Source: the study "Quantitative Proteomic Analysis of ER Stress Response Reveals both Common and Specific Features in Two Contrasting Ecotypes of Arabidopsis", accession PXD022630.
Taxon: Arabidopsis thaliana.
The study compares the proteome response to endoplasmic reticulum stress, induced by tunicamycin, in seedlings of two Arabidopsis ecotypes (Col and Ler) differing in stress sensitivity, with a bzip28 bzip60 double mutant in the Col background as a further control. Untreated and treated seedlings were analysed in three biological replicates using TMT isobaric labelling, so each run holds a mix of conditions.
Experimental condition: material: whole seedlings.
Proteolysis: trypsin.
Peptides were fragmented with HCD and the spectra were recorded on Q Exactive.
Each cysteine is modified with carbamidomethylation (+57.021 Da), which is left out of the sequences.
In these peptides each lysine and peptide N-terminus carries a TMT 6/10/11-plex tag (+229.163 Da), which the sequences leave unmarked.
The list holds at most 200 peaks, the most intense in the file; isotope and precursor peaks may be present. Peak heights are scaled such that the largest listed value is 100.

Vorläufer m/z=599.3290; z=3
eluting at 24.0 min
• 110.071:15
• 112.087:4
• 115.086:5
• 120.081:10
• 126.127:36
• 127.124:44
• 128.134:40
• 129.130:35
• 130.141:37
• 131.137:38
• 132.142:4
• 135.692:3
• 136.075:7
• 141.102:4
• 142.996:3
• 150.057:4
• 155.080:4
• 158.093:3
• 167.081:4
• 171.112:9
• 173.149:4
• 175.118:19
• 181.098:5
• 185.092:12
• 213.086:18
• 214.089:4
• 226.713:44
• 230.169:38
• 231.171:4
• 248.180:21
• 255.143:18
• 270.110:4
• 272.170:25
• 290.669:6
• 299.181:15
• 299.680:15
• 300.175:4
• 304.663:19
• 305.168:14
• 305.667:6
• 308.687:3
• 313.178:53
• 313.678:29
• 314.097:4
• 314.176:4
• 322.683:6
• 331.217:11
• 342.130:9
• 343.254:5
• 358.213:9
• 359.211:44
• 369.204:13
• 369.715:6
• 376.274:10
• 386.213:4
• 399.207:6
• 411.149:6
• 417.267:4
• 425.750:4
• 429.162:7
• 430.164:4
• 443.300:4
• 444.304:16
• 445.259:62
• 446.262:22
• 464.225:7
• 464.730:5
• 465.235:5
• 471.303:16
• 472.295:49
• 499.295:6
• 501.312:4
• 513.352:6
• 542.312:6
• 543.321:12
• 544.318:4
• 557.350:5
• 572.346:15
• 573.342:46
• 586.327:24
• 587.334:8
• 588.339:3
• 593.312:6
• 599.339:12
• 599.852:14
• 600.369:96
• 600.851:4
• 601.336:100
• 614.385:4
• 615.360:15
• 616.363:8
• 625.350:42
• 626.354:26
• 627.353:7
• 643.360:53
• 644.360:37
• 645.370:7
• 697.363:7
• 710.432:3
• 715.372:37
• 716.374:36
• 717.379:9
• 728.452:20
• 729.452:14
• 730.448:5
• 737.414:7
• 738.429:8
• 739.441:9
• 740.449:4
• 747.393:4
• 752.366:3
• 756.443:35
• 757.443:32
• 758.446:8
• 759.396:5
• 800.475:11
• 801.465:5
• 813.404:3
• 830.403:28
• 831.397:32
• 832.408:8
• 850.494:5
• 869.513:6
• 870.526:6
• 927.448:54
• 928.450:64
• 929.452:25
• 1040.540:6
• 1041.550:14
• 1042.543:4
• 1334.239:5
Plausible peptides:
1) TNPTILPDESINPR [almost certain, 99%]
PTMs: only the fixed ones
Chemical formula: C75[13C]4H131N20[15N]O26
Precursor mass error: -1.5 ppm
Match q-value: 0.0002
Source protein: Arabinosyltransferase RRA3 (RRA3, Q9LN62)
Residues: 131-144
Protein's organism: Arabidopsis thaliana
Observed mass: 1794.965 Da
Marked peaks:
immonium R-NH3	112.087
reporter	126.127
reporter	127.124
reporter	128.134
reporter	129.130
reporter	130.141
reporter	131.137
reporter isotope	132.142
y1-NH3+	158.093
y1+	175.118
intact tag	230.169
intact tag isotope	231.171
y2-NH3+	255.143
y2+	272.170
b1+	331.217
internal PDE	342.130
y3+	386.213
a2+	417.267
internal PDES	429.162
internal PDES isotope	430.164
b2+	445.259
b2+ isotope	446.262
y8++	464.225
y8++ isotope	464.730
y8++ 2nd isotope	465.235
y4+	499.295
b3+	542.312
y5+	586.327
y5+ isotope	587.334
y5+ 2nd isotope	588.339
a4+	615.360
a4+ isotope	616.363
b4-H2O+	625.350
b4-H2O+ isotope	626.354
b4-H2O+ 2nd isotope	627.353
b4+	643.360
b4+ isotope	644.360
b4+ 2nd isotope	645.370
y6-H2O+	697.363
y6+	715.372
a5+	728.452
a5+ isotope	729.452
a5+ 2nd isotope	730.448
b5-H2O+	738.429
b5+	756.443
b5+ isotope	757.443
b5+ 2nd isotope	758.446
y7+	830.403
y8+	927.448
y9+	1040.540